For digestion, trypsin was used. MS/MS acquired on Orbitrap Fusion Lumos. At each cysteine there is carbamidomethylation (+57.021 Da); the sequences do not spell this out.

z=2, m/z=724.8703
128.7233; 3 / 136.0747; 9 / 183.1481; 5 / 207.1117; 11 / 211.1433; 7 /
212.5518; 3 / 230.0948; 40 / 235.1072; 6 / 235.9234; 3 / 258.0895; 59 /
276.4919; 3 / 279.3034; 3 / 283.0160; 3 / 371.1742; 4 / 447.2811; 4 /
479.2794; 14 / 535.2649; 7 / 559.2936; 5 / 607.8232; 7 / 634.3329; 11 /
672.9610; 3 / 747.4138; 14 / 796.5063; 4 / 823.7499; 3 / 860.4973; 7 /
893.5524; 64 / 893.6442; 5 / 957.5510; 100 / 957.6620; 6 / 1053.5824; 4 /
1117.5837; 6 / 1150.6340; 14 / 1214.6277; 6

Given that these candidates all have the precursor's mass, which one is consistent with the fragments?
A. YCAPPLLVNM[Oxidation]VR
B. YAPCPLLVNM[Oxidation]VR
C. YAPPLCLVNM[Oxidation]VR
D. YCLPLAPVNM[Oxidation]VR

Best fit: B
Matches (b and y ions) = 6 for A, 11 for B, 8 for C and 2 for D.

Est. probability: 0.99
Fragment assignments: imm. Y 136.07, int(PL-CO) 183.15, a2 207.11, int(PL) 211.14, int(PC-CO) 230.09, b2 235.11, int(PC) 258.09, int(CPL) 371.17, y8-CH4SO++ 447.28, y8++ 479.28, y4 535.26, y9++ 559.29, y10++ 607.82, y5 634.33, y6 747.41, y7-CH4SO 796.51, y7 860.50, y8-CH4SO 893.55, y8 957.55, y9-CH4SO 1053.58, y9 1117.58, y10-CH4SO 1150.63, y10 1214.63